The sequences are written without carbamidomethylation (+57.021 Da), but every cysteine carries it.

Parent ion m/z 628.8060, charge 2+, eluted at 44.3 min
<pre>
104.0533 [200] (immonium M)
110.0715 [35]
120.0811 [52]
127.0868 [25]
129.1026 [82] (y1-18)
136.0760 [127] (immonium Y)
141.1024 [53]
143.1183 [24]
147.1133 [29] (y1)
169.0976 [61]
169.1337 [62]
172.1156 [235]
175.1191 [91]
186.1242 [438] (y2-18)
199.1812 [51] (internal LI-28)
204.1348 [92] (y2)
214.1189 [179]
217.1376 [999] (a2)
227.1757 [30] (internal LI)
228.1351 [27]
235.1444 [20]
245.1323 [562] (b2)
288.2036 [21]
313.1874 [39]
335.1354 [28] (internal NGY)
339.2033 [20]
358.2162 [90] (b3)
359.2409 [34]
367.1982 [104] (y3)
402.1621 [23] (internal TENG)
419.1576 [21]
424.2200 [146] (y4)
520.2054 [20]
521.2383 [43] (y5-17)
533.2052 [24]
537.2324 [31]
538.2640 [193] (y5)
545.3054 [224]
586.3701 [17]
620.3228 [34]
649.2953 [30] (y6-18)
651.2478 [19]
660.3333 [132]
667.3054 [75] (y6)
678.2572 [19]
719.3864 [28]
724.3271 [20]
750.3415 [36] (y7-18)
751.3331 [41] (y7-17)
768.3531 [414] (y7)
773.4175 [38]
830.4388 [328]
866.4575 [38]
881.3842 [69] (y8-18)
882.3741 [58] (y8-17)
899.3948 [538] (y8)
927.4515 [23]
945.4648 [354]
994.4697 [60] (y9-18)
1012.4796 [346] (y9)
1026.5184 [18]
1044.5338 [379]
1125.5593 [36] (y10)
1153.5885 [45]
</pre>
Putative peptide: MLIMTENGYGK (0.99)
Chemical formula: C54H89N13O17S2
Monoisotopic mass: 1255.5941 Da
Error: +2.7 ppm
Bond coverage: 10 of 10
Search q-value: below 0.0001
Protein: DNA gyrase subunit A (gyrA, A0A0B7GWI4)
Location: 715-725
Likely interfering peptide: NVVDGIDGEAIR/2 at m/z 629.33, with 175.1191 = y1, 214.1189 = b2, 288.2036 = y2, 313.1874 = b3, 359.2409 = y3, 545.3054 = y5, 660.3333 = y6, 773.4175 = y7, 830.4388 = y8, 945.4648 = y9, 1044.5338 = y10

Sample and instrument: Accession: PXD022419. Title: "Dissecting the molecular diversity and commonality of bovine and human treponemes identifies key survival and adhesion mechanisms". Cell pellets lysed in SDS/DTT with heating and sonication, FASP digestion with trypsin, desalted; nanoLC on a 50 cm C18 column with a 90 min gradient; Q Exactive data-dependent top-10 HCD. Experimental condition: organism: Treponema phagedenis; material: cell pellet. Enzyme used for proteolysis: trypsin. Data acquired on Q Exactive.